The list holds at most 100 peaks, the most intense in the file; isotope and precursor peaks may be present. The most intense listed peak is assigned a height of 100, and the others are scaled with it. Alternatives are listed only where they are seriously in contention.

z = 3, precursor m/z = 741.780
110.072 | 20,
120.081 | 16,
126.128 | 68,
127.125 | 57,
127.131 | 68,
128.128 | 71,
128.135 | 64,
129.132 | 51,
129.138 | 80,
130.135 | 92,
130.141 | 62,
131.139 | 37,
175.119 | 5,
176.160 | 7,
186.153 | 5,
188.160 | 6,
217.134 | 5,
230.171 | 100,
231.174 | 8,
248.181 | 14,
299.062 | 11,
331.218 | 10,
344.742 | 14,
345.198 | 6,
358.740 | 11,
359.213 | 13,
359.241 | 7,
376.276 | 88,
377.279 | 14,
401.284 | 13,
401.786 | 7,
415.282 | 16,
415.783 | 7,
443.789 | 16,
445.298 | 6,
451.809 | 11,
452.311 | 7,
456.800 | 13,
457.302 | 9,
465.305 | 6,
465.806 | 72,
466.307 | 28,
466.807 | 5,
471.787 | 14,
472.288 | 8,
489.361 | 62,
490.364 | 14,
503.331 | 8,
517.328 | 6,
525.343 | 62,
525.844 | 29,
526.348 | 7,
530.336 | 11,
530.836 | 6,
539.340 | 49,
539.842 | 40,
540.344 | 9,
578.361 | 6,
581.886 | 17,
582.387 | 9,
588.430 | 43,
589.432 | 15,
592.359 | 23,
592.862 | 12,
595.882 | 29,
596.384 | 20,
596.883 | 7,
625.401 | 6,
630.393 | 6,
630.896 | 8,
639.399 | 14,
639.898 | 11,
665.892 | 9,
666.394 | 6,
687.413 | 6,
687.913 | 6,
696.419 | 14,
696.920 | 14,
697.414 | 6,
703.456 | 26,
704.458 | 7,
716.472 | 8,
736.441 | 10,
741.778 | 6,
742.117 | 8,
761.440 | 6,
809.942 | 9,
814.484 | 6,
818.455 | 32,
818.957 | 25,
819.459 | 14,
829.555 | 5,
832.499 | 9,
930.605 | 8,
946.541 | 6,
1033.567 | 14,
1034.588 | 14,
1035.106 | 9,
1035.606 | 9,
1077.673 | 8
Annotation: {"376.276": "y1", "489.361": "y2", "588.430": "y3", "703.456": "y4", "832.499": "y5", "946.541": "y6", "1033.567": "y7", "359.213": "b1", "716.472": "b2", "358.740": "b2(2+)", "829.555": "b3", "415.282": "b3(2+)", "930.605": "b4", "465.806": "b4(2+)", "1077.673": "b5", "539.340": "b5(2+)", "595.882": "b6(2+)", "639.399": "b7(2+)", "696.419": "b8(2+)", "818.455": "b10(2+)", "814.484": "y5-H2O", "456.800": "b4-H2O(2+)", "530.336": "b5-H2O(2+)", "630.393": "b7-H2O(2+)", "687.413": "b8-H2O(2+)", "687.913": "b8-NH3(2+)", "809.942": "b10-NH3(2+)", "331.218": "a1", "741.778": "parent(3+)", "120.081": "F immonium", "230.171": "intact tag", "126.128": "tag reporter", "127.125": "tag reporter", "127.131": "tag reporter", "128.128": "tag reporter", "128.135": "tag reporter", "129.132": "tag reporter", "129.138": "tag reporter", "130.135": "tag reporter", "130.141": "tag reporter", "131.139": "tag reporter", "231.174": "intact tag isotope", "359.241": "b2(2+) isotope", "377.279": "y1 isotope", "415.783": "b3(2+) isotope", "457.302": "b4-H2O(2+) isotope", "466.307": "b4(2+) isotope", "466.807": "b4(2+) 2nd isotope", "490.364": "y2 isotope", "530.836": "b5-H2O(2+) isotope", "539.842": "b5(2+) isotope", "540.344": "b5(2+) 2nd isotope", "589.432": "y3 isotope", "596.384": "b6(2+) isotope", "596.883": "b6(2+) 2nd isotope", "630.896": "b7-H2O(2+) isotope", "639.898": "b7(2+) isotope", "696.920": "b8(2+) isotope", "704.458": "y4 isotope", "742.117": "parent(3+) isotope", "818.957": "b10(2+) isotope", "819.459": "b10(2+) 2nd isotope"}
Best match: (tmt)-EK(tmt)LTFLSNEDVLK(tmt), probability 99%
Modified residues: a TMT 6/10/11-plex tag on the N-terminus, a TMT 6/10/11-plex tag on K2 and a TMT 6/10/11-plex tag on K13; Molecular formula: C93[13C]12H174N19[15N]3O29; Monoisotopic mass: 2222.3131 Da; Intensity explained: 79%; Bond coverage: 12 of 12; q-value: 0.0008; Protein match: Cardiomyopathy-associated protein 5 (Cmya5, Q70KF4); Residues: 2061-2073; Species: Mus musculus; Precursor neutral mass: 2222.318 Da; Order not fixed by the main ion series: none

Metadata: The sample was obtained from Mus musculus. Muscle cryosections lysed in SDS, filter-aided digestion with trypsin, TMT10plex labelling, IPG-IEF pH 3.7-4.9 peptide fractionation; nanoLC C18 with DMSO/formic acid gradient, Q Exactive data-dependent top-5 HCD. Sample details: strain: C57BL/6 background; material: tibialis anterior muscle; health: mixed: healthy and Duchenne muscular dystrophy models; time: 80 weeks of age; multiplexed genotypes: wild type, mdx, mdx52 (3 mice each); fraction: IEF fraction 61. Protein digestion was performed with trypsin. Measured on Q Exactive (HCD).